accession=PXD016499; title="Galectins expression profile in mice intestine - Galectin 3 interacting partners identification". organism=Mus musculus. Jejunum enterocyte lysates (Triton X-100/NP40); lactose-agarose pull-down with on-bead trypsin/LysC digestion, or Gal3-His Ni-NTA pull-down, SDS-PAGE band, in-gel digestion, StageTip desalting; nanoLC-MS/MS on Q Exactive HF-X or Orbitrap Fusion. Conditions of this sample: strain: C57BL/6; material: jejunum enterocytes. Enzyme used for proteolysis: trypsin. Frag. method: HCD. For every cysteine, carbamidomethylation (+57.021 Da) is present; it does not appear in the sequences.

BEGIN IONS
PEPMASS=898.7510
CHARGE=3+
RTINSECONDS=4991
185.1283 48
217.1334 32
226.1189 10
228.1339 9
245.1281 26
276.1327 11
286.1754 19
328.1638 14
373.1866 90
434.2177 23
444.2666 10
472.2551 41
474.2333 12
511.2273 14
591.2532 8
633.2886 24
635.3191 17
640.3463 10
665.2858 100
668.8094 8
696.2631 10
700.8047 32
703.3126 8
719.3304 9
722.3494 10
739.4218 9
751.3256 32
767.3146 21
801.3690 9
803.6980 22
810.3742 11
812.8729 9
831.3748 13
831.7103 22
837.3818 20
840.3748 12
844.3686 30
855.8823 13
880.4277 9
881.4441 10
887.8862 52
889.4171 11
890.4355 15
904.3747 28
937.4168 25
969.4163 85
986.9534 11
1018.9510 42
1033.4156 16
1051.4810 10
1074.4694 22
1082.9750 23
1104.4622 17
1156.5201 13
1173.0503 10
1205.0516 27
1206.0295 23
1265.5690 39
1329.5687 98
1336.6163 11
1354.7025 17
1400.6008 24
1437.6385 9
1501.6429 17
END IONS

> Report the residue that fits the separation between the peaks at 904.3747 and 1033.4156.
Subtraction gives 129.0409, which matches the residue mass of glutamate (E) (129.0426).

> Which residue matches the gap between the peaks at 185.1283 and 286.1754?
The spacing comes out at 101.0471. That corresponds to threonine (T), residue mass 101.0477.

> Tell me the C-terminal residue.
Arginine, written R.

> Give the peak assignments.
665.2858 is y11++; 1329.5687 is y11; 373.1866 is internal PFQ; 969.4163 is y16++; 887.8862 is y15++; 185.1283 is b2; 1018.9510 is y17++; 472.2551 is internal PFQV; 1265.5690 is y11-CH4SO; 751.3256 is y13++; 217.1334 is internal PF-CO; 700.8047 is y12++; 844.3686 is y14++; 904.3747 is y7; 1205.0516 is y20++; 245.1281 is internal PF; 937.4168 is y16-CH4SO++; 633.2886 is y11-CH4SO++; 1400.6008 is y12; 434.2177 is y3; 1082.9750 is y18++; 803.6980 is y20+++; 1074.4694 is y18-NH3++; 767.3146 is y6; 837.3818 is y21+++; 286.1754 is b3; 1104.4622 is y9; 635.3191 is internal PFQVY; 1501.6429 is y13; 1033.4156 is y8; 1156.5201 is y19++; 855.8823 is y15-CH4SO++; 474.2333 is internal TPFQ; 840.3748 is y7-CH4SO; 276.1327 is internal FQ; 986.9534 is y17-CH4SO++; 640.3463 is b6-H2O; 722.3494 is internal PFQVYS; 226.1189 is internal PQ; 719.3304 is y13-CH4SO++; 228.1339 is internal QV; 668.8094 is y12-CH4SO++

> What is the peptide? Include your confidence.
1. IATPFQVYSWTAPQAEHAM(ox)DCVR 99%